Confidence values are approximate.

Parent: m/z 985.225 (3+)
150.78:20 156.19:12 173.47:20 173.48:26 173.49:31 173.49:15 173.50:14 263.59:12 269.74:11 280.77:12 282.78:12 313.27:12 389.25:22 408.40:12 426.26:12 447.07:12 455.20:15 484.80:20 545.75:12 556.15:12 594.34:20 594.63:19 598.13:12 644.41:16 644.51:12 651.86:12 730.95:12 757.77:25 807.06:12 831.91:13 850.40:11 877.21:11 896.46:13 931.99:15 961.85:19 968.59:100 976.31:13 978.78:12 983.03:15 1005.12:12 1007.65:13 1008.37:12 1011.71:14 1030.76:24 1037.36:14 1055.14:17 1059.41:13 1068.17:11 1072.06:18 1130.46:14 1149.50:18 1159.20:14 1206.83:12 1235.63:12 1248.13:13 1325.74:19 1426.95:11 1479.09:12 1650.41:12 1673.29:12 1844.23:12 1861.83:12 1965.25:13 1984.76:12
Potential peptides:
- TYDKPTLLLAAALTGVEDIPAGVVGVLTR (confidence 60%)
Neutral mass: 2952.653 Da
Explained peaks:
- y10, 968.59
- y3, 389.25
- y10²⁺, 484.80
- b11²⁺, 594.34
- y13, 1325.74
- y6, 644.41

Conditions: The sample material stems from Chlamydomonas reinhardtii. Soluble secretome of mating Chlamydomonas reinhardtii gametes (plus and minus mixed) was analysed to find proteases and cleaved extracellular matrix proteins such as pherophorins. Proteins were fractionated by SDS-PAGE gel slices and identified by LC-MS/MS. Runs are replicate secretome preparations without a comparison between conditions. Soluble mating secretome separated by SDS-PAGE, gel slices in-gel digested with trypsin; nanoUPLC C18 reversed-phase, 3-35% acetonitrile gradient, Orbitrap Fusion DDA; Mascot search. Conditions of this sample: material: soluble secretome of mating gametes; extract: SDS-PAGE gel slice, tryptic digest. Digestion protease: trypsin. Spectra were acquired on Orbitrap Fusion.